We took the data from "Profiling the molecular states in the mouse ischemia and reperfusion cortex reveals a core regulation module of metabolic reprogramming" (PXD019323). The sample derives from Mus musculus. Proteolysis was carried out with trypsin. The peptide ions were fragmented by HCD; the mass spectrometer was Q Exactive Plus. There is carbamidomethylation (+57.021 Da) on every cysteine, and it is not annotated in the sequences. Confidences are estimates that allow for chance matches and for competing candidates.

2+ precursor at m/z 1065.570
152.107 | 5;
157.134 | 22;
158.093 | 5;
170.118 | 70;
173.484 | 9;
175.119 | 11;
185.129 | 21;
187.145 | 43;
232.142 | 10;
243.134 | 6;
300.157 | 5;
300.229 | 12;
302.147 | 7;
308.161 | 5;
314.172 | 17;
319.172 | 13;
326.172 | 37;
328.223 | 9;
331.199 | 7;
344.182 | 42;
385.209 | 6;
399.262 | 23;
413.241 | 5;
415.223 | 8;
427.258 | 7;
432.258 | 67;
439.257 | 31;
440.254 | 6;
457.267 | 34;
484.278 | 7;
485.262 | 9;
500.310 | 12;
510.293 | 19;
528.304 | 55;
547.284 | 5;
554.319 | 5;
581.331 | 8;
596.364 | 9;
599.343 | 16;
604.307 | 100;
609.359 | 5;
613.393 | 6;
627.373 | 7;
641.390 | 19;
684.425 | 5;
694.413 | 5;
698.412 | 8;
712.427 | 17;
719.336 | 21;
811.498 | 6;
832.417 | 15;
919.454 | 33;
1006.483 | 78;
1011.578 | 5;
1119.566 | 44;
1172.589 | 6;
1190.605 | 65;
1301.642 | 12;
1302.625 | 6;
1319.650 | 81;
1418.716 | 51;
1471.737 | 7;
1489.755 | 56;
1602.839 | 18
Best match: AIEK(+86.04)LAVEALSSLDGDLSGR [fairly high]
Formula: C91H156N24O34
Calculated monoisotopic mass: 2129.1216 Da
Share of listed intensity explained: 82%
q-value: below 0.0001
Taxon: Mus musculus
Measured neutral mass: 2129.125 Da
Residues whose order the peaks leave open: A1-I2
Interpreted peaks: {"y1": 175.119, "y2": 232.142, "y3": 319.172, "y4": 432.258, "y5": 547.284, "y6": 604.307, "y7": 719.336, "y8": 832.417, "y9": 919.454, "y10": 1006.483, "y11": 1119.566, "y12": 1190.605, "y13": 1319.650, "y14": 1418.716, "y15": 1489.755, "y16": 1602.839, "b2": 185.129, "b3": 314.172, "b4": 528.304, "b5": 641.390, "b6": 712.427, "b7": 811.498, "b9": 1011.578, "y1-NH3": 158.093, "y3-NH3": 302.147, "y12-H2O": 1172.589, "y13-H2O": 1301.642, "y13-NH3": 1302.625, "y15-H2O": 1471.737, "b4-H2O": 510.293, "b6-H2O": 694.413, "b10-NH3²⁺": 554.319, "a2": 157.134, "a4": 500.310, "a5": 613.393, "IE internal": 243.134, "AVE internal": 300.157, "K(+86.04)L-CO internal": 300.229, "EK(+86.04)-H2O internal": 326.172, "K(+86.04)L internal": 328.223, "EK(+86.04) internal": 344.182, "K(+86.04)LA internal": 399.262, "LAVE internal": 413.241, "IEK(+86.04)-H2O internal": 439.257, "IEK(+86.04) internal": 457.267}